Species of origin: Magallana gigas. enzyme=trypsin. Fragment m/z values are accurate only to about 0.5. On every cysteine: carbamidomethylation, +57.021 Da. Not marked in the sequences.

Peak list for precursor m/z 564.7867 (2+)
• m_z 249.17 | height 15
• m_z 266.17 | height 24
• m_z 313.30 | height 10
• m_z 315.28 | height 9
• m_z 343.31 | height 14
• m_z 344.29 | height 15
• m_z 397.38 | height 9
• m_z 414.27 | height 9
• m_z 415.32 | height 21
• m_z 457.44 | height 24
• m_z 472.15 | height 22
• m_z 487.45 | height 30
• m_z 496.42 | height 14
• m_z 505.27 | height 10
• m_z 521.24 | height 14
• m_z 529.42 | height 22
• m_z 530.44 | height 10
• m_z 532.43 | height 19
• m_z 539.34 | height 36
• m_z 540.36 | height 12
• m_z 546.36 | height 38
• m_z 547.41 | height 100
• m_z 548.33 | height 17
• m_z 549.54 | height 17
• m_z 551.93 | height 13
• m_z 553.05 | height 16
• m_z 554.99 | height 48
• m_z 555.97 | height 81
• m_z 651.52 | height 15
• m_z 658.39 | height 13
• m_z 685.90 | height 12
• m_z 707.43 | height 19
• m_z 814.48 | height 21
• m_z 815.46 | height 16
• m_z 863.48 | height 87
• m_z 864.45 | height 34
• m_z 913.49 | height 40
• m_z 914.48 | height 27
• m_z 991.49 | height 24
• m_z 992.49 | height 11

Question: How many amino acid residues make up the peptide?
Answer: Residues: 11.

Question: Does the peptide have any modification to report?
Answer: No, none.

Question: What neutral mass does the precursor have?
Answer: Take the m/z, subtract 1.00728, multiply what remains by 2, and you get 1127.559 Da.

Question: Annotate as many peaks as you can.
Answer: 505.27 (y5), 707.43 (y7 +MA), 863.48 (y9 +GV), 991.49 (y10 +Q), 496.42 (y10 2+), 266.17 (b2 +HQ), 249.17 (b2-NH3), 555.97 (parent-H2O 2+), 864.45 (y9 13C), 992.49 (y10 13C)

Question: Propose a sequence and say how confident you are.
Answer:
* HQGVMAGMGLK | high, 99%

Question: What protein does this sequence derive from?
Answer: Actin, cytoplasmic (CGI_10022732, K1RU04), residues 41 to 51.